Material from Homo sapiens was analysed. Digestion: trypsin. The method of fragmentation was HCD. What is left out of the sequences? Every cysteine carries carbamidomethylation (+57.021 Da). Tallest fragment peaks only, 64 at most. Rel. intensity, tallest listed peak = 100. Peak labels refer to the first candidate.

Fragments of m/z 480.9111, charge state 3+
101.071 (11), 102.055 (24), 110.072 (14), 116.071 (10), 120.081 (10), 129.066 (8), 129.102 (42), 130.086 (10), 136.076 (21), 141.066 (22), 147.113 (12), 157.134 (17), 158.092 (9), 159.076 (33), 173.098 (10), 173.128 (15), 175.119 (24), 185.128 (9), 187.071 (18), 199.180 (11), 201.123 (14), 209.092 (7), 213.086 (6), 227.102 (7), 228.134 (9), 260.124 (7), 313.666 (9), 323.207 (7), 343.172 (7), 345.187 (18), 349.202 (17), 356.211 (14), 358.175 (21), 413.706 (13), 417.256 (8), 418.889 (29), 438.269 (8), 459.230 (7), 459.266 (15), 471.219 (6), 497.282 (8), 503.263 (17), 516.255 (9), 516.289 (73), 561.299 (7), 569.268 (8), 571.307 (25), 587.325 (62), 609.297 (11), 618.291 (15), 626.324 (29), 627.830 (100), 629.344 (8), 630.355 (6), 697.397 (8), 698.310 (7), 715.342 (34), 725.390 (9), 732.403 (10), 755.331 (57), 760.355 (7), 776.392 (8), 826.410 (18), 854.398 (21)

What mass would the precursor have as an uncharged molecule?
With 1.00728 as the proton mass, (m/z − 1.00728) × 3 = 1439.711 Da.

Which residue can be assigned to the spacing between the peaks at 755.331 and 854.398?
The peaks are 99.067 apart, matching valine (V) with residue mass 99.068.

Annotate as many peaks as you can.
175.119 y1; 459.266 y4; 516.289 y5; 587.325 y6; 627.830 y12^2; 418.889 y12^3; 187.071 b2; 343.172 b3; 569.268 b5; 698.310 b6; 755.331 b7; 854.398 b8; 158.092 y1-17; 159.076 a2; 826.410 a8; 228.134 internal GVA; 102.055 immonium E

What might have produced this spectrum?
GERPEEGVAGGLNR (confidence 0.99)